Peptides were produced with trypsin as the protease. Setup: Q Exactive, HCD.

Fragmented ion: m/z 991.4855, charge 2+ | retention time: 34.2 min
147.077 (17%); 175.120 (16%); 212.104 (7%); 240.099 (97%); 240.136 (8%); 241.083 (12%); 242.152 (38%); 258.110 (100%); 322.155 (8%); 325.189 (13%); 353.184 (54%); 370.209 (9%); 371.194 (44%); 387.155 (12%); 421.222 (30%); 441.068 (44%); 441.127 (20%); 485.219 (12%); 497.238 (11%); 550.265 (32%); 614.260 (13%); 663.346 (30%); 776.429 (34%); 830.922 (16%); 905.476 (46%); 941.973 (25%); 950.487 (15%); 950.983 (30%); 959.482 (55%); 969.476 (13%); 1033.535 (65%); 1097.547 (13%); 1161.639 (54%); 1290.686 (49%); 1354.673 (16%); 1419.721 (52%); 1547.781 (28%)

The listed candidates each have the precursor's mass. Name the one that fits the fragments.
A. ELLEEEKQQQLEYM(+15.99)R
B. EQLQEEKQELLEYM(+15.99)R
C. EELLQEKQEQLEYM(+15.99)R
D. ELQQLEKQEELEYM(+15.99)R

Pick B, EQLQEEKQELLEYM(+15.99)R. A count of matched b and y ions gives 5 for A, 8 for B, 5 for C and 6 for D.

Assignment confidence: firm
Labelled peaks: 175.12 = y1, 322.16 = y2, 485.22 = y3, 614.26 = y4, 969.48 = y7, 1354.67 = y10, 258.11 = b2, 371.19 = b3, 421.22 = y3-CH4SO, 550.27 = y4-CH4SO, 663.35 = y5-CH4SO, 776.43 = y6-CH4SO, 905.48 = y7-CH4SO, 1033.54 = y8-CH4SO, 1161.64 = y9-CH4SO, 1419.72 = y11-CH4SO, 1547.78 = y12-CH4SO, 240.10 = b2-H2O, 241.08 = b2-NH3, 353.18 = b3-H2O, 959.48 = prec-CH4SO²⁺, 370.21 = internal QLQ, 387.16 = internal QEE